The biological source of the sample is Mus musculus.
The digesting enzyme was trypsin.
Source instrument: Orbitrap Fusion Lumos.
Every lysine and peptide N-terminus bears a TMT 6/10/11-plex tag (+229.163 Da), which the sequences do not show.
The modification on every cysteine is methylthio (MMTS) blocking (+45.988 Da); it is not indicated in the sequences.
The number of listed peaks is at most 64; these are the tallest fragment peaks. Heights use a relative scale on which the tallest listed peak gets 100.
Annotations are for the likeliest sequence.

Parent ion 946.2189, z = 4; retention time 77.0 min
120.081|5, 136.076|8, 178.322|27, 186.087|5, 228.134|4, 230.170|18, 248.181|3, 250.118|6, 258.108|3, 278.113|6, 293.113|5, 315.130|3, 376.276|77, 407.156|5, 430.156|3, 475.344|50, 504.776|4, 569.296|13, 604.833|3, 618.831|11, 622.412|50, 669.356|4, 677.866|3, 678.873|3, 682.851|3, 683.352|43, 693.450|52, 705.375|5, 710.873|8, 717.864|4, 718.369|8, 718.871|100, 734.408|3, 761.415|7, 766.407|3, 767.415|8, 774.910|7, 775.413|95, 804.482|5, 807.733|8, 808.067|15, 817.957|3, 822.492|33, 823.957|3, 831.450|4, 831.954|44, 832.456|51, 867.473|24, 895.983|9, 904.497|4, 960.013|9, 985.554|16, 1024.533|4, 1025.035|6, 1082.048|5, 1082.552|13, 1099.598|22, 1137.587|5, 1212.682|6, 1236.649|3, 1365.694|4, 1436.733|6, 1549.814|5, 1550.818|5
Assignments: 120.081 F immonium | 136.076 Y immonium | 186.087 int(GQ) | 228.134 int(IN) | 230.170 tag ion | 250.118 int(NY-CO) | 258.108 int(QE) | 278.113 int(NY) | 293.113 int(YE) | 315.130 int(GQE) | 376.276 y1 | 407.156 int(NYE) | 430.156 int(GQED) | 475.344 y2 | 622.412 y3 | 693.450 y4 | 804.482 y5-H2O | 822.492 y5 | 831.954 b10++ | 832.456 b10++ M+1 | 867.473 b11++ | 895.983 b12++ | 960.013 b13++ | 985.554 y6 | 1024.533 b14++ | 1025.035 b14++ M+1 | 1082.048 b15++ | 1082.552 b15++ M+1 | 1099.598 y7 | 1212.682 y8
Interpretation: LTEDEVEKLM(ox)AGQEDSNGCINYEAFVK - 0.95
Calculated monoisotopic mass: 3780.8505 Da
Precursor mass error: -1.1 ppm
Explained intensity: 56%
Bond coverage: 14 of 26
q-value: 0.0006
From protein: Myosin light chain 3 (Myl3, P09542)
Observed mass: 3780.846 Da